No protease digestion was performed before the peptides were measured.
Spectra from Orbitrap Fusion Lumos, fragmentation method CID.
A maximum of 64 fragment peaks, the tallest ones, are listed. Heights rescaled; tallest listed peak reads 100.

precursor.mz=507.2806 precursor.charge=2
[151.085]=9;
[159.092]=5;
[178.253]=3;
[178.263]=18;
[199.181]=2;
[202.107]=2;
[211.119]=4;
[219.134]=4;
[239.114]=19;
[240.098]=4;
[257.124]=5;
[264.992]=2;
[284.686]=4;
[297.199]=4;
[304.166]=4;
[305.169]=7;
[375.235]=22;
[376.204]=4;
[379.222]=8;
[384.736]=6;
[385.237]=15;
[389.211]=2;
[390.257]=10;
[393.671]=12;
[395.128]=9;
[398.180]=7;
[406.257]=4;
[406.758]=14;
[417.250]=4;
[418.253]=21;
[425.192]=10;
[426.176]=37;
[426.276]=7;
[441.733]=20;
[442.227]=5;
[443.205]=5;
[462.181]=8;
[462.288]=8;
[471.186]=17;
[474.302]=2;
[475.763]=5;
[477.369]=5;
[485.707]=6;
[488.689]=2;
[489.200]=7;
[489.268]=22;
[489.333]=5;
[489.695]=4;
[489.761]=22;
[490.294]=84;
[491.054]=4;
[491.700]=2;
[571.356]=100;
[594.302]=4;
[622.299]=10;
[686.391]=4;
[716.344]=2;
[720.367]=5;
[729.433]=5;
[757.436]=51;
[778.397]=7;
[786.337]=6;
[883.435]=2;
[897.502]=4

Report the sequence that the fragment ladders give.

Neutral mass 1012.547 Da (precursor m/z 507.2806, 2+).

y series from the C-terminal end, starting value H2O + H+ (19.018):
y2 219.134: +200.116 = a gap that may be L/I + S, or T + V (this step gives no order)
y3 375.235: +156.101 = R
y4 474.302: +99.067 = V
y5 571.356: +97.054 = P
y6 757.436: +186.080 = W
The whole peptide (MH+) lies 256.12 above the last y ion, matching a gap consistent with Q + Q

b fragments, read from the N-terminus, starting with one proton (1.007):
b2 257.124: +256.117 = a gap consistent with Q + Q
b3 443.205: +186.081 = W

Combined: [256.117 Da]WPVR[200.116 Da]. These steps give only the mass of each gap.

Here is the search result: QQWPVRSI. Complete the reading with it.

QQ weighs 256.117, for the gap of 256.117.
SI weighs 200.116, for the gap of 200.116.
Total: 1012.545 Da calculated, 1012.547 Da from the precursor.

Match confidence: 99%
Peaks accounted for: 159.09: immonium W, 219.13: y2, 239.11: b2-18, 240.10: b2-17, 257.12: b2, 375.24: y3, 379.22: y6^2, 389.21: b6-18^2, 425.19: b3-18, 426.18: b3-17, 441.73: b7^2, 443.21: b3, 474.30: y4, 571.36: y5, 622.30: b5-17, 757.44: y6, 778.40: b6-17